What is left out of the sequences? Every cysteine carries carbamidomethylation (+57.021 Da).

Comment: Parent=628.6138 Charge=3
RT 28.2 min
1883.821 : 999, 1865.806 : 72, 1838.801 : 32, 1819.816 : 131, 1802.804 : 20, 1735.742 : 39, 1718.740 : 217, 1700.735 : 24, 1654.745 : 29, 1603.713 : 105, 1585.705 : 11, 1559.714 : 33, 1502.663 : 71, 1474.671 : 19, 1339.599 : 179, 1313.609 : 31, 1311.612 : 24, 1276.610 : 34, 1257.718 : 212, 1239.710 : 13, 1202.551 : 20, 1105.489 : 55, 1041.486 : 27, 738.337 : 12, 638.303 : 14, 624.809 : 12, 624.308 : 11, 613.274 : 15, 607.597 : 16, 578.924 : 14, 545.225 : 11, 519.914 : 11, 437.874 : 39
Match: REEIRCM[Oxidation]NPHYTDF (90%)
Calculated monoisotopic mass: 1882.8091 Da
Precursor mass error: +5.6 ppm
Backbone bonds with an ion: 6 of 13
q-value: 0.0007
Neutral mass: 1882.820 Da
Termini: one end was not made by the enzyme
Order taken from the database: R1-N8
What each peak is: 545.225 (y(4)) | 1105.489 (b(8)) | 1202.551 (b(9)) | 1339.599 (b(10)) | 1502.663 (b(11)) | 1603.713 (b(12)) | 1718.740 (b(13)) | 1041.486 (b(8)-CH4SO) | 1585.705 (b(12)-H2O) | 1654.745 (b(13)-CH4SO) | 1700.735 (b(13)-H2O) | 1311.612 (a(10)) | 1474.671 (a(11)) | 1883.821 (prec)

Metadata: The analysed material came from Arabidopsis thaliana. Recombinant proteins run on SDS-PAGE, Coomassie-stained bands excised and digested with trypsin or chymotrypsin; nano-LC C18 reversed-phase separation with data-dependent MS/MS on a timsTOF Pro (PASEF) or Orbitrap Fusion (HCD, ion trap MS2). Enzyme: chymotrypsin.